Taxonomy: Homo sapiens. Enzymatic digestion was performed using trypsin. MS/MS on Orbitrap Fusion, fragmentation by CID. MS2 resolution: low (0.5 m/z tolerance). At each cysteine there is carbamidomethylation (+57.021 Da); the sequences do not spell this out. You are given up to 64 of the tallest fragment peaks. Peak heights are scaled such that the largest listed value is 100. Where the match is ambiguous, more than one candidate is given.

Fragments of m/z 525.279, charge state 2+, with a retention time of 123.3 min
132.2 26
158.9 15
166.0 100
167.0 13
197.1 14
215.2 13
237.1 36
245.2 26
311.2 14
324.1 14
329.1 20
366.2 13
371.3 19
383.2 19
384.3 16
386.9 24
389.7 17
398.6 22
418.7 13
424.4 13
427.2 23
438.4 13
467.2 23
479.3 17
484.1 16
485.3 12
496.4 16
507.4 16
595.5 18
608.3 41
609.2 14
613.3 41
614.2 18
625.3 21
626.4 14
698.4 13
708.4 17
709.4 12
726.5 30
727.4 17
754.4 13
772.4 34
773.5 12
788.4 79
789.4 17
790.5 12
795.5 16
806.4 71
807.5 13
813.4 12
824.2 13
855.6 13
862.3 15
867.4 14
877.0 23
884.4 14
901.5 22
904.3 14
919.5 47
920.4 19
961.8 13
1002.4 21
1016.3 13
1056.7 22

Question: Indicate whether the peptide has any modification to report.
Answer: Nope.

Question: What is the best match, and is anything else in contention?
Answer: ELLEQISAF
ID confidence: near certain, 99%

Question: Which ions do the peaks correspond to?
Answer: {"y1": 166.0, "b5": 613.3, "y2": 237.1, "b6": 726.5, "b4-H2O": 467.2, "y8": 920.4, "b5 13C": 614.2, "b6 13C": 727.4, "b6-H2O": 708.4, "b7-H2O": 795.5, "b8": 884.4, "b8-NH3": 867.4, "y3": 324.1, "a6": 698.4, "b7": 813.4}

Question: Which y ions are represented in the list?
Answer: y1, y2, y3 and y8.

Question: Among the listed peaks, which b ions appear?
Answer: b5, b6, b7 and b8.

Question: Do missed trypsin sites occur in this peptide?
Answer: None.